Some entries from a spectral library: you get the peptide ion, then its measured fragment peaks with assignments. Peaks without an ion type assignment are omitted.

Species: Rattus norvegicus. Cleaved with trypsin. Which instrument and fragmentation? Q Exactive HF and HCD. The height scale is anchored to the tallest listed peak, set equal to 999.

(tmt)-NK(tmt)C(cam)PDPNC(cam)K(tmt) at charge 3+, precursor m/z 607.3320
230.171	238	whole tag
376.274	117	y1+
431.255	80	b3++
536.307	65	y2+
537.295	999	b5++
747.404	751	y4+
Probability correct: 0.98

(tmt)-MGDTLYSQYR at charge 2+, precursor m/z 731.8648
136.076	482	imm. Y
175.119	464	y1+
230.170	999	whole tag
321.157	228	y2-NH3+
333.216	167	a1+
361.209	211	b1+
533.260	581	b3+
634.305	140	b4+
722.856	188	p-H2O++
747.391	337	b5+
910.459	314	b6+
930.467	537	y7+
997.481	145	b7+
1102.517	237	y9+
1125.545	147	b8+
Probability correct: 0.99